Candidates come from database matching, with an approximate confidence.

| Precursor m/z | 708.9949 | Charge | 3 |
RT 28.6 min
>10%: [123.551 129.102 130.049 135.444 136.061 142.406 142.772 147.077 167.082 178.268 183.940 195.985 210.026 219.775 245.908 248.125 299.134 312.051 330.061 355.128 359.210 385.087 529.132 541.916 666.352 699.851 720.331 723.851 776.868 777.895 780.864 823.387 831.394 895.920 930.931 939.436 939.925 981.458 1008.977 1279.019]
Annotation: y1 +Q 147.077, y2 +T 248.125, b3 +KMV 359.210, b12++ 723.851, b13++ +N 780.864, b14++ +T 831.394, b15++ +E 895.920, b16++ +S 939.436, y1-NH3 130.049, b16-NH3++ 930.931, b17-NH3++ 981.458
Possible sequences:
* KMVTEDEVRQTENTESTQ	probable
Formula: C84H141N25O37S
Calculated monoisotopic mass: 2123.9641 Da
Error: -0.6 ppm
Cleavages seen: 7 of 17
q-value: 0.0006
Taxon: Mus musculus
Precursor neutral mass: 2123.963 Da
Order not fixed by the main ion series: K1-V3, T4-E12

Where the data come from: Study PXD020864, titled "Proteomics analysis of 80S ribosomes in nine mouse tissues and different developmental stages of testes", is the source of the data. Sample: Mus musculus. Experimental condition: material: kidney; time: adult; extract: 80S ribosome (monosome) proteins. Cleavage enzyme: trypsin. The peptide ions were fragmented by HCD; the mass spectrometer was Orbitrap Fusion Lumos.